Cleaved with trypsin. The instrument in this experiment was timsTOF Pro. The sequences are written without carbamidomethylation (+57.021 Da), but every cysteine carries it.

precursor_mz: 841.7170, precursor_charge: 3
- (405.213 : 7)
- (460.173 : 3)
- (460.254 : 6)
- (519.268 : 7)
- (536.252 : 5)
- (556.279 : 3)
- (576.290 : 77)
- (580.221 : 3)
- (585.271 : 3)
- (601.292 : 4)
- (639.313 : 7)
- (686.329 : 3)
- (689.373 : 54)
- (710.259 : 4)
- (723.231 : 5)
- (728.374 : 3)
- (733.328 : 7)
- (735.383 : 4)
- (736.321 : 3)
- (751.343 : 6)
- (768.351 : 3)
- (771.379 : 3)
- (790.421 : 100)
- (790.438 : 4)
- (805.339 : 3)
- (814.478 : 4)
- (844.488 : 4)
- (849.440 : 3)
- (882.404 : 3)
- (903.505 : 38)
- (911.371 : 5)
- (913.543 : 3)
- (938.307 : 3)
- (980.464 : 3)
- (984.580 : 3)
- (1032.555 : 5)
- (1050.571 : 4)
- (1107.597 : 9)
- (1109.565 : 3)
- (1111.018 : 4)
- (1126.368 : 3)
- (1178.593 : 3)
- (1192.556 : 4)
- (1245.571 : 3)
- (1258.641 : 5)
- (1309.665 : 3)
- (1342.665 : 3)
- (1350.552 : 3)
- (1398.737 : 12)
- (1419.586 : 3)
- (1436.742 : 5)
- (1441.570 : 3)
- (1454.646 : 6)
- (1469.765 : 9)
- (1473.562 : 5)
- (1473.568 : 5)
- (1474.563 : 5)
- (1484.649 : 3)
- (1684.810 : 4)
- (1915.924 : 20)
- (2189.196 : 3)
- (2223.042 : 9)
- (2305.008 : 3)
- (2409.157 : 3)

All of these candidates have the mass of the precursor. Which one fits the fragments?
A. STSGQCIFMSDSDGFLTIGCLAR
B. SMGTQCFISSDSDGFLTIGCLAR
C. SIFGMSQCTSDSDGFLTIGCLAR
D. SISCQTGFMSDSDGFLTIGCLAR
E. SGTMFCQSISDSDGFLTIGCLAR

Option C, SIFGMSQCTSDSDGFLTIGCLAR. Matched b and y fragment ions: 9 for A, 9 for B, 13 for C, 9 for D and 9 for E.

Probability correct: 99%
Peak assignments:
405.213 → b4
519.268 → y4
536.252 → b5
576.290 → y5
689.373 → y6
733.328 → b7-H2O
751.343 → b7
790.421 → y7
903.505 → y8
911.371 → b8
1032.555 → y9-H2O
1050.571 → y9
1107.597 → y10
1309.665 → y12
1473.562 → b14
1474.563 → b14 M+1
2305.008 → y21-H2O
Probable co-eluting peptide: ITAPDMAAVAGAANVAIK [z=2] - y9 814.478, y10 913.543, y11 984.580, y15 1398.737, y16 1469.765